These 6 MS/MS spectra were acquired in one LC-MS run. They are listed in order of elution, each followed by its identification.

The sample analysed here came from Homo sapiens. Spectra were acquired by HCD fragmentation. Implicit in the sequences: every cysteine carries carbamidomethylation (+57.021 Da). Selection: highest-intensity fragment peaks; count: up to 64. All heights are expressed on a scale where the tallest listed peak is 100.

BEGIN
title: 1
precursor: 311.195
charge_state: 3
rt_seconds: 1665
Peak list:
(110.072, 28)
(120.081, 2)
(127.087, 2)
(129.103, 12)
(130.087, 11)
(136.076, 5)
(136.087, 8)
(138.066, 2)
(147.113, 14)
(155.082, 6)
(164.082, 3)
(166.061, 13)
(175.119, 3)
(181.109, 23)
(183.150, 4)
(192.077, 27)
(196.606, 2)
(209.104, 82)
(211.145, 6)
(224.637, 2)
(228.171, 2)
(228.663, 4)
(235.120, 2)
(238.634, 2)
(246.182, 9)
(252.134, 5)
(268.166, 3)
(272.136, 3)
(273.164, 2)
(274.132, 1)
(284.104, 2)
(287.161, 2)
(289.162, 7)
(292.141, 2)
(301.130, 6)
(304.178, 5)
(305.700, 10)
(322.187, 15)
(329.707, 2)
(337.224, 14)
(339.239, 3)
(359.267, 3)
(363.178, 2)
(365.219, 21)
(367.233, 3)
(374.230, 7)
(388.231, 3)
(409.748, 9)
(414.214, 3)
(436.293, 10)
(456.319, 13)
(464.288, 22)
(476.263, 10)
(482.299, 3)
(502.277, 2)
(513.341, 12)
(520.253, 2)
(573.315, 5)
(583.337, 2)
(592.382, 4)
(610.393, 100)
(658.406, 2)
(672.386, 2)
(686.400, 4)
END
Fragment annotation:
ion	m/z
imm(H)	110.072
int(PG-CO)	127.087
y1-H2O	129.103
y1-NH3	130.087
y1	147.113
int(PG)	155.082
int(AH-CO)	181.109
int(PL-CO)	183.150
int(AH)	209.104
int(PL)	211.145
y2-H2O	228.171
y4++	228.663
int(HP)	235.120
b5++	238.634
y2	246.182
int(PGP)	252.134
int(GPL)	268.166
b6++	287.161
int(HPG)	292.141
b3-H2O	304.178
y6++	305.700
b3	322.187
y3	359.267
int(AHPG)	363.178
int(PGPL)	365.219
int(GPLV)	367.233
y7++	374.230
y8++	409.748
y4	456.319
int(PGPLV)	464.288
b5	476.263
y5	513.341
b6	573.315
y6	610.393
a7	658.406
b7	686.400
Peptide matches:
1. LAHPGPLVK (99%)

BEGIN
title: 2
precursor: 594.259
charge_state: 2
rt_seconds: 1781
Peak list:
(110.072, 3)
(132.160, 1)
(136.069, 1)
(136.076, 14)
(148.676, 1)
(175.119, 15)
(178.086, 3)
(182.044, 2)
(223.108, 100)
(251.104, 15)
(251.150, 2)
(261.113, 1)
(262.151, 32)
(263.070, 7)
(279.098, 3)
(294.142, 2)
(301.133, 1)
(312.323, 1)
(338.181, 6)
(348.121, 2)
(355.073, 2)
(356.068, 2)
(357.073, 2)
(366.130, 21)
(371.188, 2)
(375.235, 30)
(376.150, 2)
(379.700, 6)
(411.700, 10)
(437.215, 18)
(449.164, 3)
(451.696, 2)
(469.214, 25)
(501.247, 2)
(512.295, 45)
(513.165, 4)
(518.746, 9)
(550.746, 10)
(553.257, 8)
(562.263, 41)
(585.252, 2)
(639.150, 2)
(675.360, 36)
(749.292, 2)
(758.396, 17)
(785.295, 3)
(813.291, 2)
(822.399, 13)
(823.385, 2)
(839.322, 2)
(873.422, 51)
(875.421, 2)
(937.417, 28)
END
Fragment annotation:
ion	m/z
imm(H)	110.072
imm(Y)	136.076
y1	175.119
a2	223.108
b2	251.104
int(HL)	251.150
y2	262.151
int(DM(ox))	263.070
int(YD)	279.098
int(YH)	301.133
y5++	338.181
b3-H2O	348.121
b3	366.130
y3	375.235
y6-CH4SO++	379.700
y6++	411.700
y7-CH4SO++	437.215
y7++	469.214
int(YHLS)	501.247
y4	512.295
b4	513.165
y8-CH4SO++	518.746
y8++	550.746
precursor-CH4SO++	562.263
precursor-H2O++	585.252
y5	675.360
b6-CH4SO	749.292
y6-CH4SO	758.396
a6	785.295
b6	813.291
y6	822.399
y7-CH4SO	873.422
y7	937.417
Peptide matches:
1. SYDM(ox)YHLSR (99%)

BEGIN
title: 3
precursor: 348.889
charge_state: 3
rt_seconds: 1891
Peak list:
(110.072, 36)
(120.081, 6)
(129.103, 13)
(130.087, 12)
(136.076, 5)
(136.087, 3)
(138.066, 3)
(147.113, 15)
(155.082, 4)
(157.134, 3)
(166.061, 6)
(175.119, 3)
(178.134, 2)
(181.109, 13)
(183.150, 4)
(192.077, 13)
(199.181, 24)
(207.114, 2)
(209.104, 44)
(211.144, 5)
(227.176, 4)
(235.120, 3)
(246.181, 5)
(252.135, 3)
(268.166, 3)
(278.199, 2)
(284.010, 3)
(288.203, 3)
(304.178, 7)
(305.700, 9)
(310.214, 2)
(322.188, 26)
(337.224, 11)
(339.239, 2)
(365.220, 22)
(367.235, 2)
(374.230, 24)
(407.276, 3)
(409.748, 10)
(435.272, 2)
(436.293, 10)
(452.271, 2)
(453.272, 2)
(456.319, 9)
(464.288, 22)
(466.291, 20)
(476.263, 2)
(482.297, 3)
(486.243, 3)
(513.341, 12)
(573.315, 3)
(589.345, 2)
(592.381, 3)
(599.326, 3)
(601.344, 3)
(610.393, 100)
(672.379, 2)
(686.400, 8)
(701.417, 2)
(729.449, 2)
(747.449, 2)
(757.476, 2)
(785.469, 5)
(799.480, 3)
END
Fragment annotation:
ion	m/z
imm(H)	110.072
y1-H2O	129.103
y1-NH3	130.087
y1	147.113
int(PG)	155.082
int(AH-CO)	181.109
int(PL-CO)	183.150
a2	199.181
int(AH)	209.104
int(PL)	211.144
b2	227.176
int(HP)	235.120
y2	246.181
int(PGP)	252.135
int(GPL)	268.166
y6++	305.700
int(PLV)	310.214
int(LAH)	322.188
int(PGPL)	365.220
int(GPLV)	367.235
y7++	374.230
a4	407.276
y8++	409.748
b4	435.272
y4	456.319
int(PGPLV)	464.288
y9++	466.291
y5	513.341
b6	589.345
y6	610.393
b7	686.400
y7	747.449
b8	799.480
Peptide matches:
1. LLAHPGPLVK (99%)

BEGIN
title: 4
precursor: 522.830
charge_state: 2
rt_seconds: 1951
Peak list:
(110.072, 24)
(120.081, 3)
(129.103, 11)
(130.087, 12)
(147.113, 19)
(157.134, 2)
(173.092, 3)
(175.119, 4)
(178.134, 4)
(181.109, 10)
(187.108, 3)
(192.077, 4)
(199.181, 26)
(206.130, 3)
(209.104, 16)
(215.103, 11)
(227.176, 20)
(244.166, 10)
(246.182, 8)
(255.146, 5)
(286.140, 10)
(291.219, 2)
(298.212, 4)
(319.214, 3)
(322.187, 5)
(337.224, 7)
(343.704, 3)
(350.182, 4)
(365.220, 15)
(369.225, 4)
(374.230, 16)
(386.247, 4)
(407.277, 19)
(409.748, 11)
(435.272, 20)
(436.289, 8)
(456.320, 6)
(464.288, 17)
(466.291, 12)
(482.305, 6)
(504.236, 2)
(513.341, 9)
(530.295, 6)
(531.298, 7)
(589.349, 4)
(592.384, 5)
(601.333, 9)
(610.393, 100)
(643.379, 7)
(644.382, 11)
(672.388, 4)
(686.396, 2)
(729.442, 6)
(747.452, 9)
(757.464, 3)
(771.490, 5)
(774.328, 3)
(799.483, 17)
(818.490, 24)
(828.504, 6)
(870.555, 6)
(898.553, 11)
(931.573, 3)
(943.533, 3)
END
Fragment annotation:
ion	m/z
imm(H)	110.072
y1-H2O	129.103
y1-NH3	130.087
y1	147.113
int(AH-CO)	181.109
a2	199.181
int(AH)	209.104
b2	227.176
y2	246.182
b3	298.212
int(LAH)	322.187
b7++	343.704
int(PGPL)	365.220
y7++	374.230
a4	407.277
y8++	409.748
b4	435.272
y4	456.320
int(PGPLV)	464.288
y9++	466.291
y5	513.341
b6	589.349
y6	610.393
b7	686.396
y7	747.452
a8	771.490
b8	799.483
y8	818.490
a9	870.555
b9	898.553
y9	931.573
Peptide matches:
1. LLAHPGPLVK (99%)

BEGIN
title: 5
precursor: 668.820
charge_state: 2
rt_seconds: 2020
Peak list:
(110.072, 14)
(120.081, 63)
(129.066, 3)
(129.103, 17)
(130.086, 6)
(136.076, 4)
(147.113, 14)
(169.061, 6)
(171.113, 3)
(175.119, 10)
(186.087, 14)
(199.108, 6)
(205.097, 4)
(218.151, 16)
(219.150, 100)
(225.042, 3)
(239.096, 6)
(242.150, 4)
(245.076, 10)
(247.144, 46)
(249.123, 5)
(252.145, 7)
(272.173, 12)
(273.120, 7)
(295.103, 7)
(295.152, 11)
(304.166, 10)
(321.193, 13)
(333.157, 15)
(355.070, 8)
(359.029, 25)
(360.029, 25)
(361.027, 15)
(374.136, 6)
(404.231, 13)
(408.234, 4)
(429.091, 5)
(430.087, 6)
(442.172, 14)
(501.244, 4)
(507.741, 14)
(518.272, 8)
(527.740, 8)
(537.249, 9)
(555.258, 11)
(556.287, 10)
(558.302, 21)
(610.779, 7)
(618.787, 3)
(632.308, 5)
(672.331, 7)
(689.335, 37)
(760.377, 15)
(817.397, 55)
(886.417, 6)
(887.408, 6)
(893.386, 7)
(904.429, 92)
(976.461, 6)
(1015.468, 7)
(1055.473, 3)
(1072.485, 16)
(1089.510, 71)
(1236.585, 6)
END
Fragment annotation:
ion	m/z
imm(F)	120.081
int(GA)	129.066
y1-H2O	129.103
y1-NH3	130.086
y1	147.113
int(GQ)	186.087
int(FG)	205.097
y2	218.151
a2	219.150
b2	247.144
int(GQS)	273.120
b3	304.166
int(FGQ)	333.157
y3	404.231
b5-H2O	501.244
y10-H2O++	507.741
y4	518.272
y12++	618.787
y6	689.335
y7	760.377
y8	817.397
y9-H2O	886.417
y9-NH3	887.408
y9	904.429
y10-NH3	1015.468
y11-NH3	1072.485
y11	1089.510
y12	1236.585
Peptide matches:
1. VFGQSGAGNNWAK at M+1 (90%)

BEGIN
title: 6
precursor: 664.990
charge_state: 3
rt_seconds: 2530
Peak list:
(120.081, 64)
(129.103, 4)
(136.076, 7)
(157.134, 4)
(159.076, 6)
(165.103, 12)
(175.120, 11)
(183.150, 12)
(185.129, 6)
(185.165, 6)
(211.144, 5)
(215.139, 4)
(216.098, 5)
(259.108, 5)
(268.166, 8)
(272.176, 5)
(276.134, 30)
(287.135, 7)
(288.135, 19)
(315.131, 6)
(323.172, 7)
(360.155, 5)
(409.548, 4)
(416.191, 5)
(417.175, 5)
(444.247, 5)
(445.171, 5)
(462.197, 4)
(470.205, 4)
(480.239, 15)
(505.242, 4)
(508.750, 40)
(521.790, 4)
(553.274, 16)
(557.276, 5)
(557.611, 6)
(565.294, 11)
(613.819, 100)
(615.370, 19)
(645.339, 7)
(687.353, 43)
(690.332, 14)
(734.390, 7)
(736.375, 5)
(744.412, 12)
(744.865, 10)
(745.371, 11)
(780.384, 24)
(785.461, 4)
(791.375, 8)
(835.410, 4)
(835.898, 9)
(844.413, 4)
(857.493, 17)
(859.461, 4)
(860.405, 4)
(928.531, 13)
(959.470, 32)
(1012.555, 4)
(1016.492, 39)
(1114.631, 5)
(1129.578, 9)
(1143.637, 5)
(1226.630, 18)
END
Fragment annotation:
ion	m/z
imm(F)	120.081
imm(Y)	136.076
b2	159.076
y1	175.120
int(PL-CO)	183.150
int(PL)	211.144
int(GGT)	216.098
int(PLG)	268.166
int(FQ)	276.134
b3-H2O	288.135
int(QAD)	315.131
int(DFP)	360.155
b4-H2O	416.191
b4-NH3	417.175
int(FQAD)	462.197
y9++	480.239
b5	505.242
y10++	508.750
y5	553.274
y11++	565.294
y12++	613.819
y13++	687.353
y6	690.332
y14++	744.865
y14++ 13C	745.371
y15++	780.384
y7	791.375
y16-H2O++	835.410
y16-NH3++	835.898
y16++	844.413
y9	959.470
y10	1016.492
y11	1129.578
y12	1226.630
Peptide matches:
1. GTFQADFPLGPATHGGTYR (99%)